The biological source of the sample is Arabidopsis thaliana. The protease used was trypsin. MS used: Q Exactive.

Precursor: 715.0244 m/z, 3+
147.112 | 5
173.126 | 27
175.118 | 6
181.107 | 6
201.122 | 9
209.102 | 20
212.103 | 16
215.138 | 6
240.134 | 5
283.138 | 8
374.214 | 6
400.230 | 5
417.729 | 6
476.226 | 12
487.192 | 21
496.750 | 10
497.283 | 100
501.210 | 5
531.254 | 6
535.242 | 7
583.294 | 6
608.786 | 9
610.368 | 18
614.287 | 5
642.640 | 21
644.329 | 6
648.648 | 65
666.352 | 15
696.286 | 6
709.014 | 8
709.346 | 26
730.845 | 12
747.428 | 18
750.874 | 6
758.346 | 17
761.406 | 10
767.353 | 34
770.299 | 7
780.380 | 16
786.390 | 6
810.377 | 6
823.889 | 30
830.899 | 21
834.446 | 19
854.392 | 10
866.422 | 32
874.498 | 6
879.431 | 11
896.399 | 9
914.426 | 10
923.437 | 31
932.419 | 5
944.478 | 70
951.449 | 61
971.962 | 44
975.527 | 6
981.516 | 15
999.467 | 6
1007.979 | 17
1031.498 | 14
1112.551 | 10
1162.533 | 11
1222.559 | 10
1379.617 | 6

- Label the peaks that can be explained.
  175.118: y1 | 400.230: y3 | 497.283: y4 | 610.368: y5 | 747.428: y6 | 374.214: y6^2+ | 834.446: y7 | 417.729: y7^2+ | 981.516: y8 | 1112.551: y9 | 750.874: y13^2+ | 786.390: y14^2+ | 879.431: y16^2+ | 1007.979: y18^2+ | 932.419: b9 | 1031.498: b10 | 1162.533: b11 | 767.353: b14^2+ | 823.889: b15^2+ | 999.467: y18-17^2+ | 240.134: b2-18 | 914.426: b9-18 | 1379.617: b13-17 | 758.346: b14-18^2+ | 709.014: p-18^3+ | 709.346: p-17^3+

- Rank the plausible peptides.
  {"KEQGEATTSVMFSHLPPQR": 0.99}

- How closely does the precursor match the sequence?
  m/z (calc) = 715.0249; error = -0.7 ppm.

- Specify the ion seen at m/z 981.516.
  Identity of m/z 981.516: y8 - the last 8 residues (FSHLPPQR), charge 1+.

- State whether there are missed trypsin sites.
  The peptide has 1, after K1.

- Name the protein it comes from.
  Protein EARLY FLOWERING 5 (ELF5, Q9LV14), residues 94 to 112 (shared; other genes: 1).